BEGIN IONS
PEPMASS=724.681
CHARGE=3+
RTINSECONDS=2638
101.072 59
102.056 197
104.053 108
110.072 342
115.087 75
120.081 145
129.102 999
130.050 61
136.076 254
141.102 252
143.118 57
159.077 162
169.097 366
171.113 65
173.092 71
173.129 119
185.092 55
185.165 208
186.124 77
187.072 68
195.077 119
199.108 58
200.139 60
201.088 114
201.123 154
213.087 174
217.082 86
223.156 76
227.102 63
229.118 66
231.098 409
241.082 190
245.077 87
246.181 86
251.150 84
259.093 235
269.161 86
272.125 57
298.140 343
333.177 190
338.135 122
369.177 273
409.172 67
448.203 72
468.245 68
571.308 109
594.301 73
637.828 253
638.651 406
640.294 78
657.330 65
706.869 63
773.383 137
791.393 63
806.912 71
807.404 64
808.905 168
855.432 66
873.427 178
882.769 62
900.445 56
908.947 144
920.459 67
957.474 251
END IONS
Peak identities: y(3) = 333.177, y(4) = 448.203, y(10)^2 = 637.828, y(13)^2 = 773.383, y(14)^2 = 808.905, y(15)^2 = 873.427, y(16)^2 = 908.947, y(17)^2 = 957.474, y(17)^3 = 638.651, b(2) = 259.093, y(2)-H2O = 187.072, b(2)-H2O = 241.082, b(3)-H2O = 338.135, b(4)-H2O = 409.172, a(1) = 102.056, a(2) = 231.098, internal AEA = 272.125, internal EPA = 298.140, internal PAEA = 369.177, internal PAEAV = 468.245
Shortlist:
- EEPAEAVGDWRKNIEDKAD, probability 90%
PTMs: none
Elemental formula: C92H142N26O35
Theoretical neutral mass: 2171.0131 Da
Share of listed intensity explained: 40%
Bond coverage: 8 of 18

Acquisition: Derived from Siniperca chuatsi. The sample: material: fermented fish (Chouguiyu); treatment: spontaneous fermentation; time: 8 days fermentation; extract: peptide extract (0.01 M HCl, ethanol deproteinised). Data were acquired on peptides that had not been treated with a protease. Instrument: Q Exactive HF (fragmentation by HCD).